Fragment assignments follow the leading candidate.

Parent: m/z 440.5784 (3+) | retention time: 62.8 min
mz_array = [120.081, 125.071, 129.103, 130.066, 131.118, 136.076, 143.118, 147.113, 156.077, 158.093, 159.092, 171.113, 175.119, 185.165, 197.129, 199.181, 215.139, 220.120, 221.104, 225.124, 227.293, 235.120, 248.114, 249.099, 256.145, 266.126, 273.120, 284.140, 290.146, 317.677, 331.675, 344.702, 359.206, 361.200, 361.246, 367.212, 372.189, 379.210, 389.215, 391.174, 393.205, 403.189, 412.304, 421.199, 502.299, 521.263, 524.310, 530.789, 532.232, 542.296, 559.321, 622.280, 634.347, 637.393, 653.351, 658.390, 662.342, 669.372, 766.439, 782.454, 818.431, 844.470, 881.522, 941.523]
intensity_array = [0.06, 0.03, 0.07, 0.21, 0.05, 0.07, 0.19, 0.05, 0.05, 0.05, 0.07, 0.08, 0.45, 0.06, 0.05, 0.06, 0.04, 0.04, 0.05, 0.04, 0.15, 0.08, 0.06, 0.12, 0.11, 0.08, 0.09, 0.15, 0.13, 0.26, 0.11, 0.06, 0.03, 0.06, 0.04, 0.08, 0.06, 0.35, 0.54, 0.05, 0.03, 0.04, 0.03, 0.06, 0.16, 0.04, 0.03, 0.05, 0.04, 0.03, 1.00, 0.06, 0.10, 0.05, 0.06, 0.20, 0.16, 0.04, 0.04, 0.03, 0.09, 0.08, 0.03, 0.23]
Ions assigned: y1 175.119, y2 290.146, y3 389.215, y4 502.299, y5 559.321, y6 658.390, y7 844.470, y8 941.523, b3 379.210, b5 662.342, b5 2+ 331.675, b7 818.431, y1-NH3 158.093, y2-NH3 273.120, y3-NH3 372.189, y5-NH3 542.296, b2-NH3 225.124, b3-H2O 361.200, a5 634.347, int(GI-CO) 143.118, int(GI) 171.113, int(HP) 235.120, int(PW-CO) 256.145, int(QH) 266.126, int(PW) 284.140, int(HPW) 421.199, imm(W) 159.092
Potential peptides:
- LQHPWVGIVN[+0.9840]R	99%
Mods: deamidation on N10
Chemical formula: C61H94N18O15
Matched intensity: 67%
Bond coverage: 8 of 10
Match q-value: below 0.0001
Observed mass: 1318.713 Da
Residues the ladder does not order: L1-H3

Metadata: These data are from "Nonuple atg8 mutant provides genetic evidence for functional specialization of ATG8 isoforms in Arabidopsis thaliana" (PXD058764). Origin (species): Arabidopsis thaliana. Sample details: strain: Col-0; material: seedlings, 7-day-old; extract: streptavidin pull-down of biotinylated proteins, on-bead trypsin digest. The proteins underwent trypsin digestion. Instrument: Orbitrap Exploris 480, HCD.